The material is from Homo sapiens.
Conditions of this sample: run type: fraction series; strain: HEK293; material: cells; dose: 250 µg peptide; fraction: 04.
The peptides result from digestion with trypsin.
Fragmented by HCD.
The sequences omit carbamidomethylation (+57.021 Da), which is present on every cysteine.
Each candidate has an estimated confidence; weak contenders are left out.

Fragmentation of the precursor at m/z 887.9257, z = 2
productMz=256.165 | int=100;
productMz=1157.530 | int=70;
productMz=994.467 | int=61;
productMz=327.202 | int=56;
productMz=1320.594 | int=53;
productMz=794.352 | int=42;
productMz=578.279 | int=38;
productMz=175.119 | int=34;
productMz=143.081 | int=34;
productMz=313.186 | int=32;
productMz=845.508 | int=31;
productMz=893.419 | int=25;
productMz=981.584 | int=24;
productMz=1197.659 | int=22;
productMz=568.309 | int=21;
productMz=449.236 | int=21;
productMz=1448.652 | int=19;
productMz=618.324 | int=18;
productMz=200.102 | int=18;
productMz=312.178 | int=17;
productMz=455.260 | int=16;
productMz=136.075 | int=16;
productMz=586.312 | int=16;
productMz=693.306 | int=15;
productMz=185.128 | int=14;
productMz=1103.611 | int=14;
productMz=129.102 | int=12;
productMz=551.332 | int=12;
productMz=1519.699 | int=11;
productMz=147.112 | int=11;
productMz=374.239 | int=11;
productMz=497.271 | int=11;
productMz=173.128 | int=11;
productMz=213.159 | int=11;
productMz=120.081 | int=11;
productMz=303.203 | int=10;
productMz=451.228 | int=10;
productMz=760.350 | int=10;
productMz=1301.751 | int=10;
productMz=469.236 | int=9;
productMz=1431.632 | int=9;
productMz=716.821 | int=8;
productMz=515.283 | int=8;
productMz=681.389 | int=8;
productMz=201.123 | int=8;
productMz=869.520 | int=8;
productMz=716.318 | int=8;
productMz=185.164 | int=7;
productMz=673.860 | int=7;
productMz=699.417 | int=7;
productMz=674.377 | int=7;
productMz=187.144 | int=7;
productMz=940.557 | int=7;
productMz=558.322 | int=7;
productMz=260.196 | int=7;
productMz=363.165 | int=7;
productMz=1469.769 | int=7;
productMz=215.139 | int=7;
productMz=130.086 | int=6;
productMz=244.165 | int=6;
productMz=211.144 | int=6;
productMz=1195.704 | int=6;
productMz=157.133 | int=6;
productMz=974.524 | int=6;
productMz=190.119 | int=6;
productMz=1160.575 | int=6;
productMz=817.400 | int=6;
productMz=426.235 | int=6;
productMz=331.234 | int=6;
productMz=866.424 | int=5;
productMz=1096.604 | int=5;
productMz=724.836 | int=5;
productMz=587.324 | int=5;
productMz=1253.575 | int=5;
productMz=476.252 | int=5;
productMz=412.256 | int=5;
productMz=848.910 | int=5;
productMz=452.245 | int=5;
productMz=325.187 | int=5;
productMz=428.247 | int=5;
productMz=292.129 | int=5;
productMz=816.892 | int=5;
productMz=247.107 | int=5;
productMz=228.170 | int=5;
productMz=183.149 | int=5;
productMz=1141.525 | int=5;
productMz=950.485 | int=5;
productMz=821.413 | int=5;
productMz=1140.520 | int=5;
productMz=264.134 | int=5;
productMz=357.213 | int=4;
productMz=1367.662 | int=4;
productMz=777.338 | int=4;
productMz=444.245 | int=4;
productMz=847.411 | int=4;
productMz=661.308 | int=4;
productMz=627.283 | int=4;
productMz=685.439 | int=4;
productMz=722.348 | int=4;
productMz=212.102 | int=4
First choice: (+43.01)-VLAQYYTVTDEHHR 99%
Modified residues: carbamylation on the N-terminus
Elemental formula: C78H115N23O25
Precursor mass error: -3.7 ppm
Matched intensity: 61%
From protein: Cell growth-regulating nucleolar protein (LYAR, Q9NX58)
Position in protein: 336-349
Taxon: Homo sapiens
Fragment annotation: 175.12 y1, 312.18 y2, 449.24 y3, 578.28 y4, 693.31 y5, 794.35 y6, 893.42 y7, 994.47 y8, 1157.53 y9, 1320.59 y10, 1448.65 y11, 724.84 y11^2+, 1519.70 y12, 760.35 y12^2+, 816.89 y13^2+, 143.08 b1, 256.17 b2, 327.20 b3, 455.26 b4, 618.32 b5, 1431.63 y11-NH3, 716.32 y11-NH3^2+, 228.17 a2, 157.13 internal-LA-CO, 173.13 internal-TV-CO, 185.13 internal-LA, 200.10 internal-AQ, 201.12 internal-TV, 264.13 internal-QY-CO, 292.13 internal-QY, 313.19 internal-LAQ, 363.17 internal-AQY, 476.25 internal-LAQY, 136.08 imm(Y), 716.82 y11-NH3^2+ M+1, 817.40 y13^2+ M+1